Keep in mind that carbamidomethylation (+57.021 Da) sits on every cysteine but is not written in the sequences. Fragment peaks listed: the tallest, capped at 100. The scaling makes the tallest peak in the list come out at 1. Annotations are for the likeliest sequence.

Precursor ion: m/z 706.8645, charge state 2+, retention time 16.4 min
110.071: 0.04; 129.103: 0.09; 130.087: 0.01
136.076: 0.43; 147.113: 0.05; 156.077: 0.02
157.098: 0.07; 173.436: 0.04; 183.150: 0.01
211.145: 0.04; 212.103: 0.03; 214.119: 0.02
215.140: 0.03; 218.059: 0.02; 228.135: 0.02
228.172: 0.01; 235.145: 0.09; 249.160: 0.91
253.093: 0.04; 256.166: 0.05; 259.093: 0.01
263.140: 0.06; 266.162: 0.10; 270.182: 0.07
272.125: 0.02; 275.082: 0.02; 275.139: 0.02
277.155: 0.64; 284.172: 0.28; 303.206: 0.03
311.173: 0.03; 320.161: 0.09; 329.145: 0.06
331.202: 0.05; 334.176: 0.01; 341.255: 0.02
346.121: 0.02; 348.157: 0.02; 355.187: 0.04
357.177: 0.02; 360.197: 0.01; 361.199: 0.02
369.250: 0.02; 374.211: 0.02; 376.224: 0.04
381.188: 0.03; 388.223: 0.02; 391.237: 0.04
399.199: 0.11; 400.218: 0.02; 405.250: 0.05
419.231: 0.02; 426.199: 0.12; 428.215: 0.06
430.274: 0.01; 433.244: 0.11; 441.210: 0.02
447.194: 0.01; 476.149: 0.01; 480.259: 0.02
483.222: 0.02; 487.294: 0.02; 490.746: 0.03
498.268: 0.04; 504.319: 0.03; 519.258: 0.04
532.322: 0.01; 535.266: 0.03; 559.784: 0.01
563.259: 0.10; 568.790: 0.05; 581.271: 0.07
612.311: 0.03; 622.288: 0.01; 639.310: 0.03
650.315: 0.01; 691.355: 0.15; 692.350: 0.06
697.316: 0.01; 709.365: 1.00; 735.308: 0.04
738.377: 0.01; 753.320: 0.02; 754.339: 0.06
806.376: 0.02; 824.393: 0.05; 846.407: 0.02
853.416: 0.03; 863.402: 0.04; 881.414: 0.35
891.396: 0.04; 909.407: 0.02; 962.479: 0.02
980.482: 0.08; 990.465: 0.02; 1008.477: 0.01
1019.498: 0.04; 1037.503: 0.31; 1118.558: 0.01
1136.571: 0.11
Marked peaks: Imm-H (110.071); y1-H2O (129.103); y1-NH3 (130.087); Imm-Y (136.076); y1 (147.113); internal-VG (157.098); internal-PN (212.103); internal-NV (214.119); internal-YV-CO (235.145); a2 (249.160); internal-DH (253.093); internal-VGV (256.166); internal-YV (263.140); y2-H2O (266.162); internal-VGD (272.125); b2 (277.155); y2 (284.172); internal-PNV (311.173); internal-YVG (320.161); internal-NVD (329.145); y6++ (355.187); b3 (376.224); y3-H2O (381.188); y3 (399.199); a4 (405.250); internal-YVGV (419.231); internal-DPNV (426.199); b4 (433.244); y8++ (441.210); y4-H2O (480.259); y9++ (490.746); y4 (498.268); y10++ (519.258); y11-H2O++ (559.784); internal-PNVDH (563.259); y11++ (568.790); y5 (612.311); y12++ (650.315); y6-H2O (691.355); y6 (709.365); y7-H2O (806.376); y7 (824.393); y8-H2O (863.402); y8 (881.414); y9-H2O (962.479); y9 (980.482); y10-H2O (1019.498); y10 (1037.503); y11-H2O (1118.558); y11 (1136.571)
Peptide: LYVGVGDPNVDHK
Chance of being right: 99%
PTMs: none
Precursor mass error: +3.4 ppm
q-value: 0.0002
Measured neutral mass: 1411.714 Da
Stretches of unproven order: none

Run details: The sample was obtained from Arabidopsis thaliana. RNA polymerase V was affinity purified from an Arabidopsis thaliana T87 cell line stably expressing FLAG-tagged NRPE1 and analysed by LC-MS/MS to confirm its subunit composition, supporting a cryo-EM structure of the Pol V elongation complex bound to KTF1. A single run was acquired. For digestion, trypsin was used. Tandem mass spectra were obtained on Q Exactive by means of HCD fragmentation.